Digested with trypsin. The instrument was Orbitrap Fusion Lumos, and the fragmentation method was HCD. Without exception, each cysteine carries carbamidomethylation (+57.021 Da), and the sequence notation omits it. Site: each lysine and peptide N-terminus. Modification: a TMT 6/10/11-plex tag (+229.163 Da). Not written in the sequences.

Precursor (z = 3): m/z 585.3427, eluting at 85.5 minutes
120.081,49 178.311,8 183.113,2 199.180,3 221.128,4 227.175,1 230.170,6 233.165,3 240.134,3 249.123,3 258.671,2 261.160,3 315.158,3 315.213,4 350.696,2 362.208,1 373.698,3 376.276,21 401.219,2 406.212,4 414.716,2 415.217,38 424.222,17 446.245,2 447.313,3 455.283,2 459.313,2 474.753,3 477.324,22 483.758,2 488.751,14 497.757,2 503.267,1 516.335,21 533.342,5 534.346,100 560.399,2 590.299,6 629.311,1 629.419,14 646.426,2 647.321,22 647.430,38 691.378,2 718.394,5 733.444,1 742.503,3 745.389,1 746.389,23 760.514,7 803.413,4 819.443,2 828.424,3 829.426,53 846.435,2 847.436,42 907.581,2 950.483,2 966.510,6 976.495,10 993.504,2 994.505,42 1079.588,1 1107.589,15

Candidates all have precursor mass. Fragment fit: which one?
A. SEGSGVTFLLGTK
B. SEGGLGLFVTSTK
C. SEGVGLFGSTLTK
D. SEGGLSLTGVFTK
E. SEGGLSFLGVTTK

Pick A, SEGSGVTFLLGTK.

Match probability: 99%
Fragment assignments: 120.081 F immonium | 199.180 int LL-CO | 221.128 int TF-CO | 227.175 int LL | 230.170 whole tag | 233.165 int FL-CO | 249.123 int TF | 258.671 y(3)-H2O++ | 261.160 int FL | 315.213 y(4)-H2O++ | 362.208 int TFL | 376.276 y(1) | 446.245 b(2) | 459.313 y(2)-H2O | 477.324 y(2) | 503.267 b(3) | 516.335 y(3)-H2O | 534.346 y(3) | 590.299 b(4) | 629.311 b(5)-H2O | 629.419 y(4)-H2O | 647.321 b(5) | 647.430 y(4) | 718.394 a(6) | 742.503 y(5)-H2O | 746.389 b(6) | 760.514 y(5) | 819.443 a(7) | 829.426 b(7)-H2O | 847.436 b(7) | 907.581 y(6) | 966.510 a(8) | 976.495 b(8)-H2O | 994.505 b(8) | 1079.588 a(9) | 1107.589 b(9)